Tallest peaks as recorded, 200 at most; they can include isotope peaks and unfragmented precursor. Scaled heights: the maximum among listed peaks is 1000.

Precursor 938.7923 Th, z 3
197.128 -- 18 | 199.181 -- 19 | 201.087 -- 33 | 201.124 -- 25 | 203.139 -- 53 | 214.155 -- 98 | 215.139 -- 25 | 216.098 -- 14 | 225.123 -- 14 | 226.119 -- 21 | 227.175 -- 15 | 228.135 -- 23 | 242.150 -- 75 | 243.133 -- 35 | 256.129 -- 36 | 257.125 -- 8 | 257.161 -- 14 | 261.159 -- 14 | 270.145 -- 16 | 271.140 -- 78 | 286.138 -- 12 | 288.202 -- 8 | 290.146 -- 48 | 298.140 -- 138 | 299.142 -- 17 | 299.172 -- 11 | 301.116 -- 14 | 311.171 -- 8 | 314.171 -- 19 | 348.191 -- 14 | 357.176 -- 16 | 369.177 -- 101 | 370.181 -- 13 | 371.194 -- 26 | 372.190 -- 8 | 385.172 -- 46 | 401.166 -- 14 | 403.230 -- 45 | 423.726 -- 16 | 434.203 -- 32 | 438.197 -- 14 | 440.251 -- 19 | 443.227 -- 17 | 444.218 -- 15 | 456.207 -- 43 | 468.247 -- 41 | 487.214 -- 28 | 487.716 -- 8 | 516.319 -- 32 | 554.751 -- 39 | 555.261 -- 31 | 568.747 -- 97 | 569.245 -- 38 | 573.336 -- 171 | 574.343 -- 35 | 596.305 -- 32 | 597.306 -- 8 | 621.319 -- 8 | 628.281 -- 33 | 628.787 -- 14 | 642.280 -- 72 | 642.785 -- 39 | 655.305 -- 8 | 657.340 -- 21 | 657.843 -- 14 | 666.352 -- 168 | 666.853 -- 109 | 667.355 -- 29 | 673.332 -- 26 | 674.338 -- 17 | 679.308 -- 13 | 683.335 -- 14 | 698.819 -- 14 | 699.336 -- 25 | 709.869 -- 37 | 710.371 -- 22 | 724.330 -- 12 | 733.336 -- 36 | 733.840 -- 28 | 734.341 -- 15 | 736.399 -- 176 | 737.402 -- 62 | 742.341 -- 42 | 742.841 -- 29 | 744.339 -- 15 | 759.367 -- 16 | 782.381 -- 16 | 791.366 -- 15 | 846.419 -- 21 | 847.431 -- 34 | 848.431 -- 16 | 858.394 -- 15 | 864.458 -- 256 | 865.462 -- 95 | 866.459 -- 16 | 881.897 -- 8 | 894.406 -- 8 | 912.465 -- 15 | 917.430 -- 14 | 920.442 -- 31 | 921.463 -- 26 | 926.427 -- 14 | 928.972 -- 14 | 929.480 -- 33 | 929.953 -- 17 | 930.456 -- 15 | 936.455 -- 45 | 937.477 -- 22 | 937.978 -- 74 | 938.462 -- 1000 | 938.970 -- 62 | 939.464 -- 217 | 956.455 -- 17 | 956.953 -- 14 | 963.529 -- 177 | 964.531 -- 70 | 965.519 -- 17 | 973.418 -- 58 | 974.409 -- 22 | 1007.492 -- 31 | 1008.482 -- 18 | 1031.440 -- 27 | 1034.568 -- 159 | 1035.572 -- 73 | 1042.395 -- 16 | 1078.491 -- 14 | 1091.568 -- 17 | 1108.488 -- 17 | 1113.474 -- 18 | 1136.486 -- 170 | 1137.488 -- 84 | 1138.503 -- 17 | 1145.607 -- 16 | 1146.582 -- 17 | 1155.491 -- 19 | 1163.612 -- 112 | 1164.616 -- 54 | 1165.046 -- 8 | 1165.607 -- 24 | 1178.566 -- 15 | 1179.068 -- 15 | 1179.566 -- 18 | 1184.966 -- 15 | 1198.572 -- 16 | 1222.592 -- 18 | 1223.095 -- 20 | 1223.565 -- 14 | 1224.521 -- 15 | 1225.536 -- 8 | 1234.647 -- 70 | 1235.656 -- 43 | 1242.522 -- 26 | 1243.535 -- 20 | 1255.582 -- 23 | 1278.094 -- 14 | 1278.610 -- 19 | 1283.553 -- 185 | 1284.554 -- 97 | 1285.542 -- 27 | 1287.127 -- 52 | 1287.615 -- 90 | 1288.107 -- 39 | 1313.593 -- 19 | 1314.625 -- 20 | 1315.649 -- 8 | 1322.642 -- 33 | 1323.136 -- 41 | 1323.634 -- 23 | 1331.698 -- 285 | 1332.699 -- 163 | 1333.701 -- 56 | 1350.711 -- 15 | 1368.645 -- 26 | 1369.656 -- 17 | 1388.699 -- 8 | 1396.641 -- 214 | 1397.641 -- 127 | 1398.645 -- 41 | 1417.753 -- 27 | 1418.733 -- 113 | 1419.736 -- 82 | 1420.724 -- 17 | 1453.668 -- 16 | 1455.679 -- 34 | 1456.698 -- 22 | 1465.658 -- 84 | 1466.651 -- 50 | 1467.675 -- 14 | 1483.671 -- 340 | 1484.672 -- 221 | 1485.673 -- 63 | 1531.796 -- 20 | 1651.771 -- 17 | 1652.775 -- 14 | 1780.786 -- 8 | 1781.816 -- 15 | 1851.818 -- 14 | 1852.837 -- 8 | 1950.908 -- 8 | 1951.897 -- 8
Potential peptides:
1. [Carbamidomethyl]-IAEDTDRDYFLSPAEAVQYGLIDR	55%
2. none of these	45%
Precursor neutral mass: 2813.355 Da
Annotated peaks: y2 at 290.146, y3 at 403.230, y4 at 516.319, y5 at 573.336, y6 at 736.399, y7 at 864.458, y8 at 963.529, y9 at 1034.568, y10 at 1163.612, y11 at 1234.647, y12 at 1331.698, y12^2 at 666.352, y13 at 1418.733, y13^2 at 709.869, y14 at 1531.796, y21^2 at 1222.592, y22^2 at 1287.127, y23^2 at 1322.642, b2 at 242.150, b3 at 371.194, b7 at 858.394, b8 at 973.418, b8^2 at 487.214, b9 at 1136.486, b9^2 at 568.747, b10 at 1283.553, b10^2 at 642.280, b11 at 1396.641, b11^2 at 698.819, b12 at 1483.671, b12^2 at 742.341, b14 at 1651.771, b15 at 1780.786, b16^2 at 926.427, b17 at 1950.908, y7-NH3 at 847.431, y7-H2O^2 at 423.726, y10-H2O at 1145.607, y10-NH3 at 1146.582, y12-H2O^2 at 657.340, y16-H2O^2 at 912.465, y22-H2O^2 at 1278.094, b12-H2O at 1465.658, b12-H2O^2 at 733.336, b15-H2O^2 at 881.897, b16-H2O^2 at 917.430, a2 at 214.155, a9 at 1108.488, a11 at 1368.645, a12 at 1455.679, int(LI-CO) at 199.181, int(AE) at 201.087, int(LS) at 201.124, int(LI) at 227.175, int(VQ) at 228.135, int(SPA) at 256.129, int(FL) at 261.159, int(PAE) at 298.140, int(AVQ) at 299.172, int(FLS) at 348.191, int(PAEA) at 369.177, int(SPAE) at 385.172, int(PAEAV) at 468.247, int(PAEAVQ) at 596.305, int(PAE) M+1 at 299.142, int(PAEA) M+1 at 370.181, b8^2 M+1 at 487.716, b9^2 M+1 at 569.245, y5 M+1 at 574.343, int(PAEAVQ) M+1 at 597.306, b10^2 M+1 at 642.785, y12-H2O^2 M+1 at 657.843, y12^2 M+1 at 666.853, y12^2 M+2 at 667.355, y13^2 M+1 at 710.371, b12-H2O^2 M+1 at 733.840, b12-H2O^2 M+2 at 734.341, y6 M+1 at 737.402, b12^2 M+1 at 742.841, y7-NH3 M+1 at 848.431, y7 M+1 at 865.462, y7 M+2 at 866.459, y8 M+1 at 964.531, y9 M+1 at 1035.572, b9 M+1 at 1137.488, y10 M+1 at 1164.616, y21^2 M+1 at 1223.095, y11 M+1 at 1235.656, b10 M+1 at 1284.554, y23^2 M+1 at 1323.136, y23^2 M+2 at 1323.634, y12 M+1 at 1332.699, y12 M+2 at 1333.701, a11 M+1 at 1369.656, b11 M+1 at 1397.641, b11 M+2 at 1398.645, y13 M+1 at 1419.736, b12-H2O M+1 at 1466.651, b12 M+1 at 1484.672, b12 M+2 at 1485.673, b14 M+1 at 1652.775, b17 M+1 at 1951.897

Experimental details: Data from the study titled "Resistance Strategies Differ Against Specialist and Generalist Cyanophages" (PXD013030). Experimental condition: organism: Synechococcus; treatment: cyanophage infection. The proteins had been digested by trypsin. The instrument was Q Exactive, and the fragmentation method was HCD.